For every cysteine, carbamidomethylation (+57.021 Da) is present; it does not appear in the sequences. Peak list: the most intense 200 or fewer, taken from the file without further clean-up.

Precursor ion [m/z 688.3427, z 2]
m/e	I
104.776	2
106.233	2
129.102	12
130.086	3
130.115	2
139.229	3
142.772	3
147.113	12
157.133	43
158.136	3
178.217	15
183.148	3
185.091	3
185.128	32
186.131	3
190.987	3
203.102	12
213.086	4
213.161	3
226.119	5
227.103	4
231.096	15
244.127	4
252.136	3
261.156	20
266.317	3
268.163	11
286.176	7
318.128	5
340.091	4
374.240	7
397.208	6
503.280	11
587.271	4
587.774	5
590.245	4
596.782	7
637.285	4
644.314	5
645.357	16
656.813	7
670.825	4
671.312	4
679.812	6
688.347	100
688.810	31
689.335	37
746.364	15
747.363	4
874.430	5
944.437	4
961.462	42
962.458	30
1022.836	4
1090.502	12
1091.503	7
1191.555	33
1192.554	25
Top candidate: ALTESQNEELNK - probable, 90%
Share of listed intensity explained: 73%; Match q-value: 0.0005; Observed mass: 1374.671 Da; Peptide ends: one end was not made by the enzyme; Residues the ladder does not order: A1-L2, N7-E8
Peak annotations:
mz,ion
688.347,prec^2
157.133,a2
961.462,y8
1191.555,y10
185.128,b2
962.458,y8 isotope
1192.554,y10 isotope
261.156,y2
746.364,y6
231.096,int. TE
129.102,y1-18
1090.502,y9
147.113,y1
203.102,int. TE-28
503.280,y4
268.163,b3-18
286.176,b3
1091.503,y9 isotope
374.240,y3
397.208,b4-18
318.128,int. TES
644.314,y11-17^2
874.430,y7
587.774,y10-18^2 isotope
747.363,y6 isotope
587.271,y10-18^2
944.437,y8-17
244.127,y2-17
213.086,int. TE-18
158.136,a2 isotope
186.131,b2 isotope
130.086,y1-17

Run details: The sample: run type: standard; material: synthetic tryptic peptide pool. Peptides were fragmented with HCD and the spectra were recorded on Orbitrap Fusion ETD. Origin: chemical peptide synthesis.